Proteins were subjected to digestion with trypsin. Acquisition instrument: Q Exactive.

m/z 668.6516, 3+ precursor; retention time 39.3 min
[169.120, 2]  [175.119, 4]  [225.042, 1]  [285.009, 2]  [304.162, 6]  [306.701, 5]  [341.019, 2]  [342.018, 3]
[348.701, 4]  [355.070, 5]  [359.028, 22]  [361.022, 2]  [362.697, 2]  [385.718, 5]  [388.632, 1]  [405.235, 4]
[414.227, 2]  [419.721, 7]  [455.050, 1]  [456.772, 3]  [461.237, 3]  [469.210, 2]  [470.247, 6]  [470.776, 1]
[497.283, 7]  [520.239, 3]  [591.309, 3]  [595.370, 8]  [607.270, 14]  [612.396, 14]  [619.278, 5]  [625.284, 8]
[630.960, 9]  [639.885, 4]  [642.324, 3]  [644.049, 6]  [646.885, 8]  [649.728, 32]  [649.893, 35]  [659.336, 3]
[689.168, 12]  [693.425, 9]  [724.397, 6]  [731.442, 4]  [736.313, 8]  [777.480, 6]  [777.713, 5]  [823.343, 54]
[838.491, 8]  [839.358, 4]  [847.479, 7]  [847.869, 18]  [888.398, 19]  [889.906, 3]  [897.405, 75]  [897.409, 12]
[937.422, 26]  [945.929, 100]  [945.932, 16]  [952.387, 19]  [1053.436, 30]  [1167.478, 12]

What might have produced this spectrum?
LPVARYHNTESESSEER [almost certain]

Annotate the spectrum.
175.119 [y1], 304.162 [y2], 520.239 [y4], 607.270 [y5], 736.313 [y6], 823.343 [y7], 952.387 [y8], 1053.436 [y9], 1167.478 [y10], 847.869 [y14 2+], 897.405 [y15 2+], 945.932 [y16 2+], 630.960 [y16 3+], 591.309 [b10 2+], 839.358 [y14-NH3 2+], 888.398 [y15-H2O 2+], 937.422 [y16-NH3 2+]